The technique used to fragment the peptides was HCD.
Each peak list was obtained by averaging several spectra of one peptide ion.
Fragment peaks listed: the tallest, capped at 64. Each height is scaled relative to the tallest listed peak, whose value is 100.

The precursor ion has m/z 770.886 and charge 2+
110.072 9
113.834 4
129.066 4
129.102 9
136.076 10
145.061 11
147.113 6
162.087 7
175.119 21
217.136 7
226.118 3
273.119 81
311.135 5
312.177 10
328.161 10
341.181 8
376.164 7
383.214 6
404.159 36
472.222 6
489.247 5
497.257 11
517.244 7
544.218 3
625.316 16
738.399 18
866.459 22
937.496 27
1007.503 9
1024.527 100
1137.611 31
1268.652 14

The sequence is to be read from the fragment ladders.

The 2+ precursor at m/z 770.886 corresponds to a neutral mass of 1539.757 Da.

The y series is read from the C-terminus and starts from water plus a proton (19.018):
y1 175.119: +156.101 = R
y2 312.177: +137.058 = H
y3 383.214: +71.037 = A
y4 497.257: +114.043 = N
y5 625.316: +128.059 = Q
y6 738.399: +113.083 = L/I
y7 866.459: +128.060 = Q
y8 937.496: +71.037 = A
y9 1024.527: +87.031 = S
y10 1137.611: +113.084 = L/I
y11 1268.652: +131.041 = M
Step from the final y ion to the whole peptide (MH+): 272.11 = a gap (residues unknown)

b ions in order from the N-terminus, measured from a proton (1.007):
b2 145.061: +144.054 = a gap (could be G + S, in either order)
b3 273.119: +128.058 = Q
b4 404.159: +131.040 = M
b5 517.244: +113.085 = L/I

So far the sequence reads [144.054]QMLSAQLQNAHR, with masses in place of the unread parts. Mass does not tell L from I, so L stands for either.

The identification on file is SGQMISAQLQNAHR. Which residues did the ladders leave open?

144.054 Da is SG, whose residues add up to 144.053.
The whole peptide comes to 1539.758 Da, against 1539.757 measured.

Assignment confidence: 0.99
Fragment matches:
y9: 1024.53
b3: 273.12
b4: 404.16
y10: 1137.61
y8: 937.50
y7: 866.46
y1: 175.12
y6: 738.40
y5: 625.32
y11: 1268.65
y4: 497.26
b2: 145.06
y2: 312.18
imm H: 110.07
y9-NH3: 1007.50
a4: 376.16
b5: 517.24
y3: 383.21
a5: 489.25